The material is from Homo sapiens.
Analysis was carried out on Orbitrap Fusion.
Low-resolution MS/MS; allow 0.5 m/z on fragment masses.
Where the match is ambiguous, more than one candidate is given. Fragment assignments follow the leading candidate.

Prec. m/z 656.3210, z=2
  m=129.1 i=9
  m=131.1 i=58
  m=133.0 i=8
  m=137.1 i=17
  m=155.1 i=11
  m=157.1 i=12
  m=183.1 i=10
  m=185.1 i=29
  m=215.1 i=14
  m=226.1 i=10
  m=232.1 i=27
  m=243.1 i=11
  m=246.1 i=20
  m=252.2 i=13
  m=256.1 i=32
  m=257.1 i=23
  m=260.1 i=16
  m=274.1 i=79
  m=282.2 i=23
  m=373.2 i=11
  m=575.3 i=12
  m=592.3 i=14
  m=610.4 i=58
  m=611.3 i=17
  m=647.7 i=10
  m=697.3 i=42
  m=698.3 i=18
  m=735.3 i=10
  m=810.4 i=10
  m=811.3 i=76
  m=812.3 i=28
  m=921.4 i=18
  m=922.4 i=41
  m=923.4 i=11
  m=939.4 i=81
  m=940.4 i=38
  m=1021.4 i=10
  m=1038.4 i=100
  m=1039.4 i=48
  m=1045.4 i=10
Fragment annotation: 185.1 y1 +R[Label:13C(6)15N(4)], 256.1 y2 +A, 610.4 y5 +PQE, 697.3 y6 +S, 811.3 y7 +N, 939.4 y8 +Q, 1038.4 y9 +V, 274.1 b2 +LC[Carbamidomethyl], 373.2 b3 +V, 592.3 y5-H2O, 921.4 y8-H2O, 922.4 y8-NH3, 1021.4 y9-NH3, 246.1 a2, 611.3 y5+i, 698.3 y6+i, 812.3 y7+i, 923.4 y8-NH3+i, 940.4 y8+i, 1039.4 y9+i
First choice: LC[Carbamidomethyl]VQNSPQEAR[Label:13C(6)15N(4)]
Assignment confidence: confident
Competing matches: none close
Chemical formula: C46[13C]6H88N14[15N]4O19S; Calculated mass: 1310.6277 Da; Protein match: Cleavage stimulation factor subunit 2 (CSTF2, P33240); Protein positions: 149-159; Taxon: Homo sapiens; Precursor neutral mass: 1310.627 Da